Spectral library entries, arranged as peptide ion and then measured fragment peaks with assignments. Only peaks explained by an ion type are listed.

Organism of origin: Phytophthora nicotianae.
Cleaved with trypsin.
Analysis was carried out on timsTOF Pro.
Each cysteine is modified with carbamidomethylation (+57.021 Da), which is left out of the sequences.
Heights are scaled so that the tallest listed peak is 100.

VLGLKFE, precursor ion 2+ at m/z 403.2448
moz: 593.334 | y: 100 | id: y5
moz: 706.415 | y: 83 | id: y6
moz: 423.227 | y: 32 | id: y3
moz: 446.278 | y: 31 | id: int. GLKF
moz: 412.293 | y: 6 | id: int. LGLK
moz: 536.312 | y: 5 | id: y4
moz: 295.130 | y: 4 | id: y2
moz: 688.407 | y: 3 | id: y6-H2O
moz: 575.321 | y: 2 | id: y5-H2O
moz: 252.170 | y: 1 | id: b3-H2O
moz: 405.215 | y: 1 | id: y3-H2O
Reliability: near certain

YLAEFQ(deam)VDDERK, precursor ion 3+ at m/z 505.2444
moz: 1237.568 | y: 100 | id: y10
moz: 761.384 | y: 48 | id: y6
moz: 1037.506 | y: 43 | id: y8
moz: 1148.520 | y: 35 | id: y9-H2O
moz: 1350.664 | y: 33 | id: y11
moz: 890.424 | y: 23 | id: y7
moz: 583.770 | y: 9 | id: y9^2
moz: 735.346 | y: 9 | id: b6-H2O
moz: 744.363 | y: 7 | id: y6-NH3
moz: 872.421 | y: 6 | id: y7-H2O
moz: 432.263 | y: 6 | id: y3
moz: 645.288 | y: 6 | id: y5-NH3
moz: 519.251 | y: 6 | id: y8^2
moz: 499.577 | y: 5 | id: parent-NH3^3
moz: 303.214 | y: 4 | id: y2
moz: 610.277 | y: 3 | id: y10-H2O^2
Reliability: near certain